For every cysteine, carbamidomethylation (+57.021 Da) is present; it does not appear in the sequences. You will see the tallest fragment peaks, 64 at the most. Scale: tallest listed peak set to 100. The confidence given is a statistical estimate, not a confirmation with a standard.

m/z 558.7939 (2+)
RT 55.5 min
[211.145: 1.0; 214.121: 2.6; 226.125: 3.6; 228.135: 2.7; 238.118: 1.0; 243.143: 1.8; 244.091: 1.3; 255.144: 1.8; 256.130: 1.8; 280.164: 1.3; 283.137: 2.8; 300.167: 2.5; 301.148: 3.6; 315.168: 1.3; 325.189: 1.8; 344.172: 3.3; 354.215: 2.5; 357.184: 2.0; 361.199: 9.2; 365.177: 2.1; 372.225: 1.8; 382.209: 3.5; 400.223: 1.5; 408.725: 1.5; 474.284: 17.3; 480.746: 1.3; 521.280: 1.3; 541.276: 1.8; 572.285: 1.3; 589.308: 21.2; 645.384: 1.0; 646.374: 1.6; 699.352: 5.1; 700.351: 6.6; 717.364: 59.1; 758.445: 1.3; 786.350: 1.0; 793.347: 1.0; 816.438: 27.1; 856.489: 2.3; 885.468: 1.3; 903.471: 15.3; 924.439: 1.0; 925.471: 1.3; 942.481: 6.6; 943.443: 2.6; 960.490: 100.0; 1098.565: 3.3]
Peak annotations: y2 (361.199), y3 (474.284), y4 (589.308), y5 (717.364), y6 (816.438), y6^2 (408.725), y7 (903.471), y8 (960.490), y8^2 (480.746), b3 (214.121), b4 (301.148), b5 (400.223), b9 (942.481), y2-NH3 (344.172), y4-NH3 (572.285), y5-H2O (699.352), y5-NH3 (700.351), y7-H2O (885.468), y9-H2O^2 (521.280), b4-H2O (283.137), b5-H2O (382.209), b9-H2O (924.439), a5 (372.225), VQ internal (228.135), SVQ internal (315.168)
Match: GVGSVQDLWR
Estimated confidence: 0.99
Other candidates: none
Modified residues: none; Monoisotopic mass: 1115.5724 Da; Share of listed intensity explained: 88%; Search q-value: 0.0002

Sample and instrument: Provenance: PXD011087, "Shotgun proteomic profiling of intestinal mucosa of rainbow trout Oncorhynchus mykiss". Organism of origin: Oncorhynchus mykiss. Recorded for this sample: material: posterior intestinal mucosa; treatment: Yersinia ruckeri biotype 2 (A7959-11) bath exposure; time: 3 days post exposure; extract: FASP tryptic digest. The protease here was trypsin. Data were collected on TripleTOF 5600.